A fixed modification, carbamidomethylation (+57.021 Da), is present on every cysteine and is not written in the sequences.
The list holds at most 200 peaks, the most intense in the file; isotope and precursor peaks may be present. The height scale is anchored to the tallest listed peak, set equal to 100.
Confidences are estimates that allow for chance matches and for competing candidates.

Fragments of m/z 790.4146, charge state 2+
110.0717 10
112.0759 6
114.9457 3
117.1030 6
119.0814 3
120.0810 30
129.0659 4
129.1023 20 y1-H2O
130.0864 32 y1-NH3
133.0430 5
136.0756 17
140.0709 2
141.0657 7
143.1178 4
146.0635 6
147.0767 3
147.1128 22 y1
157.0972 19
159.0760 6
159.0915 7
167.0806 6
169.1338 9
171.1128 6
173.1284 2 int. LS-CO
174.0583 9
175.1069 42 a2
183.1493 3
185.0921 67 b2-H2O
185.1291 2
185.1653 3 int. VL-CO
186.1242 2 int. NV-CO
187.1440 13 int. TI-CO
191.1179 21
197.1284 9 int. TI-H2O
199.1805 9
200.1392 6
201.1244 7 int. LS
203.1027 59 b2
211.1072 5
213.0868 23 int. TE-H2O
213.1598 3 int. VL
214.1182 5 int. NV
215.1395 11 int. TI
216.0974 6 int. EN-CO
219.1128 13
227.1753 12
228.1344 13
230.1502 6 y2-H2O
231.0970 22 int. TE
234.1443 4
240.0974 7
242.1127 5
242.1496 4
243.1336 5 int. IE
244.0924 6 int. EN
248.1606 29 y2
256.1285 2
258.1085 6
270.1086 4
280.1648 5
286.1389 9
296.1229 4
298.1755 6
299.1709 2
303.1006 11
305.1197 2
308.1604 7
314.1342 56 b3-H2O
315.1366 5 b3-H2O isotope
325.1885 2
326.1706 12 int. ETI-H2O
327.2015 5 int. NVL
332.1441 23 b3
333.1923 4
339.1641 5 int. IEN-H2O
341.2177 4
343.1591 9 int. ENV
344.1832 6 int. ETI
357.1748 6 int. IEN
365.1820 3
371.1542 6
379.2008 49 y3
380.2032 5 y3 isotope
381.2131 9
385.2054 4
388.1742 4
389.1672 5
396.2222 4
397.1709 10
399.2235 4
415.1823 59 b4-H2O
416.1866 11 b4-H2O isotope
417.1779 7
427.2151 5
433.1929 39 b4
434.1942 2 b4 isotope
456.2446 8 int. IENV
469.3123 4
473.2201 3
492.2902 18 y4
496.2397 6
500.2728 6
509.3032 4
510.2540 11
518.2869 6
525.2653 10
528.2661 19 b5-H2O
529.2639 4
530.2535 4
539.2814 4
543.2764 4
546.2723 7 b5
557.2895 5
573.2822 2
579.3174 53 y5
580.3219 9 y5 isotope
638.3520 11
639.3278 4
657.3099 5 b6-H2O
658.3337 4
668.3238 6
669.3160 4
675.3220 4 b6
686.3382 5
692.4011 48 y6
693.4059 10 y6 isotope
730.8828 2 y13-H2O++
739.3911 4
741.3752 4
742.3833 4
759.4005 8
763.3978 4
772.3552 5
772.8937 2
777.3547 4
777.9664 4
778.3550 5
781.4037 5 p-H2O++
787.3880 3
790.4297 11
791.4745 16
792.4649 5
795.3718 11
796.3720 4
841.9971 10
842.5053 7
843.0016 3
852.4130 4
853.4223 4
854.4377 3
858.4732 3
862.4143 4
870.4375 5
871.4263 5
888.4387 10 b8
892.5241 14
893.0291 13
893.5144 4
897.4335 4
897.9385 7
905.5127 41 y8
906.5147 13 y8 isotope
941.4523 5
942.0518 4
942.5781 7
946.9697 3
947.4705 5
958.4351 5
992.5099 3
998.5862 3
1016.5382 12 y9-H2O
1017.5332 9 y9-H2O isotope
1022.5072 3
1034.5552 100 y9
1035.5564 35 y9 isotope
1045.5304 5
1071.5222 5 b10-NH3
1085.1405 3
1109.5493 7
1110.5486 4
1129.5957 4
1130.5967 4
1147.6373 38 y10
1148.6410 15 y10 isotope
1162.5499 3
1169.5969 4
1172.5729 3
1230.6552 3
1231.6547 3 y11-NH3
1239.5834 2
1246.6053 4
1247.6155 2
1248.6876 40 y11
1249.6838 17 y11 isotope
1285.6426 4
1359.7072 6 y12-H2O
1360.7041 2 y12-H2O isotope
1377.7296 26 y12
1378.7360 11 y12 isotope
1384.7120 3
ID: TTETIENVLSIMTK (prob. 0.99)
PTMs: none | Chemical formula: C67H118N16O25S | Mass error: -1.8 ppm | Share of listed intensity explained: 61% | Measured neutral mass: 1578.815 Da

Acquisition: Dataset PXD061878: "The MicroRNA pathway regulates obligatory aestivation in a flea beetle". Taxon: Psylliodes chrysocephalus. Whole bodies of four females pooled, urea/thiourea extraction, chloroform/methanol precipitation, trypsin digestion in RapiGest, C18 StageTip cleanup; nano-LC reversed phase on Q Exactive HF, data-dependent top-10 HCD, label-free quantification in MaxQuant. Sample details: material: whole body, adult females (pool of 4). Cleaved with trypsin. The method of fragmentation was HCD.